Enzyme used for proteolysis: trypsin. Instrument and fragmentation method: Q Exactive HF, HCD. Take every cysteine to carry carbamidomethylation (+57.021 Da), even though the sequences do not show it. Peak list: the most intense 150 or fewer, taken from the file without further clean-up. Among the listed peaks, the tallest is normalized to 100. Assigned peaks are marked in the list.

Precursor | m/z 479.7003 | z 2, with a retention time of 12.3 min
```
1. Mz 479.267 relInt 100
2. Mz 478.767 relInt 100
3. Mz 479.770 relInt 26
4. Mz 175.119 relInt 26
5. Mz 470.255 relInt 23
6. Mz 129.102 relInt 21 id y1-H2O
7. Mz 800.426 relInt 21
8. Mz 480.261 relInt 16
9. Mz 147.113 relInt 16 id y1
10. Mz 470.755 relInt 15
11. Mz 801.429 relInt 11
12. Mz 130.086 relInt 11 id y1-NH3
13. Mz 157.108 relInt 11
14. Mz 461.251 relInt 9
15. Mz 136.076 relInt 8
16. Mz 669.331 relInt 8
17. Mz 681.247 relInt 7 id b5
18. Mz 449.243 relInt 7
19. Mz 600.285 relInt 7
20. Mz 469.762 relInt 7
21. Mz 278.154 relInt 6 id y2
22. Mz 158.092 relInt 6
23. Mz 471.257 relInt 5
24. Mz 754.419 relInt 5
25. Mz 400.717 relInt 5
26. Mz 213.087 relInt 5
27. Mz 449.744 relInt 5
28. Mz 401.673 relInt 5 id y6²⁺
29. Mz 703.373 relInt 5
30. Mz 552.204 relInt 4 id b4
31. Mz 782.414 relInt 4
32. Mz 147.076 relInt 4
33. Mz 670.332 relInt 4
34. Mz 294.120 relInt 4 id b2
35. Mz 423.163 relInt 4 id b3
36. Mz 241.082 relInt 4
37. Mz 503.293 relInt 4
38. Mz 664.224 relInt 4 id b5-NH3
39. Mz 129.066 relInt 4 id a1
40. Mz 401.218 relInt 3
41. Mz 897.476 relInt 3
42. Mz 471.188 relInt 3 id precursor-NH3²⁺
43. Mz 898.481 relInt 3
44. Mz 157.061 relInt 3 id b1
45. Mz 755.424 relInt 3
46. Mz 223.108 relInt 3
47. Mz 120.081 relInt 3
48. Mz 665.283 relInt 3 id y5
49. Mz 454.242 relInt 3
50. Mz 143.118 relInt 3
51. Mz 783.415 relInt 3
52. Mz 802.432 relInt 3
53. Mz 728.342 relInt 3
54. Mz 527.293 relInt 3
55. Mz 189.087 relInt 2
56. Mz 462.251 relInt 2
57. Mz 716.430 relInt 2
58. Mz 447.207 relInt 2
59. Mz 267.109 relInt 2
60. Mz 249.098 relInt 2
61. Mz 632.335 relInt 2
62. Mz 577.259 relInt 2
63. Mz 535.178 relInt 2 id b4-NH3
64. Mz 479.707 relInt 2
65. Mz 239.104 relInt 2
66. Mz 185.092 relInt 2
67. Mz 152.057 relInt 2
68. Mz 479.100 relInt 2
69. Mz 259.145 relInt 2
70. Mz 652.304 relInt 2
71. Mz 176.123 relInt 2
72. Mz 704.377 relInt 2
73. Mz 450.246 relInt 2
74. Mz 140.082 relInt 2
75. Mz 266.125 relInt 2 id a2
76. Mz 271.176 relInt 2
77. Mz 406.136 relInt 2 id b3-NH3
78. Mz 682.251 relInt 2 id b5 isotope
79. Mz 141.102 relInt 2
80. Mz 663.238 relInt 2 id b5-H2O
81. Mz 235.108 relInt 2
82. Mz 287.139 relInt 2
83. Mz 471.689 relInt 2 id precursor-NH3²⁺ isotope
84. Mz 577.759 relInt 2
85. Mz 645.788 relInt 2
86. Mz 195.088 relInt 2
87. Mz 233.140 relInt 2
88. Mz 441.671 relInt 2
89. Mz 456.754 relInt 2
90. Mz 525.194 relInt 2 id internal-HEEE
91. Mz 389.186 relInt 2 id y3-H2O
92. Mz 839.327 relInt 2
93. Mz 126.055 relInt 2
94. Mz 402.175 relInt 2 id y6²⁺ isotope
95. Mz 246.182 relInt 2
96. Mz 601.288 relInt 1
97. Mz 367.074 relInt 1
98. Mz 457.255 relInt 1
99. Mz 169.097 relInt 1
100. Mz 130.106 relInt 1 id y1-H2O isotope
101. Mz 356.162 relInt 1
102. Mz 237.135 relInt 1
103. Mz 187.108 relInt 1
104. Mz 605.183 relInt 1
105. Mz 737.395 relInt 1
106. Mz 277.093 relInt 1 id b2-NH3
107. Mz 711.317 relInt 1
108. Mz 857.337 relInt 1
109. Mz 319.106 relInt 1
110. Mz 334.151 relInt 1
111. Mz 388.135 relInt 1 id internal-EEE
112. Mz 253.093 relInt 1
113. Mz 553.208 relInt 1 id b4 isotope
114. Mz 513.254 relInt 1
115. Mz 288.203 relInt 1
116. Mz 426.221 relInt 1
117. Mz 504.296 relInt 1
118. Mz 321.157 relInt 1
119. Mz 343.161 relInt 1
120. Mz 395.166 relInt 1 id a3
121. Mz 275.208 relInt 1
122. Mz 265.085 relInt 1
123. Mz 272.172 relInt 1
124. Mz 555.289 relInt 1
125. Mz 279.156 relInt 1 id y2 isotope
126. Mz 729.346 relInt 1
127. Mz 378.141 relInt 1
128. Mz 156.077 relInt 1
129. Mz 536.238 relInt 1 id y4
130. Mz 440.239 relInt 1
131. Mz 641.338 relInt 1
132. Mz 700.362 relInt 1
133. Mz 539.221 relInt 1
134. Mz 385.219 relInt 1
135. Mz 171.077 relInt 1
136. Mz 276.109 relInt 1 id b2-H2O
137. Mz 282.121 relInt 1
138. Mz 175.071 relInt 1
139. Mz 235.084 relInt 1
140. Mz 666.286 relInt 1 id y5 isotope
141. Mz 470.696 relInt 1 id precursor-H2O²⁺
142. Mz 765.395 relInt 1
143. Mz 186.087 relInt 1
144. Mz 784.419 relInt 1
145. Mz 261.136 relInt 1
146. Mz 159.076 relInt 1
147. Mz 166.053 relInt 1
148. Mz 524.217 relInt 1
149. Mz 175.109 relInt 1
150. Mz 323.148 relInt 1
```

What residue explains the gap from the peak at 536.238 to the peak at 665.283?
Observed 129.045, residue mass 129.043, matched to glutamate (E).

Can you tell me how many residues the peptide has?
7 residues long.

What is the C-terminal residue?
Lysine, symbol K.

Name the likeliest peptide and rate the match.
[Acetyl]-NHEEEMK
Assignment confidence: good
Competing matches: none

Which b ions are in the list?
b1, b2, b3, b4 and b5.

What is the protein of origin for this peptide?
Keratin, type I cytoskeletal 24 (KRT24, Q2M2I5), residues 282 to 288 (not unique: other genes encoding it, 5).

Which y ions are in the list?
y1, y2, y4, y5 and y6.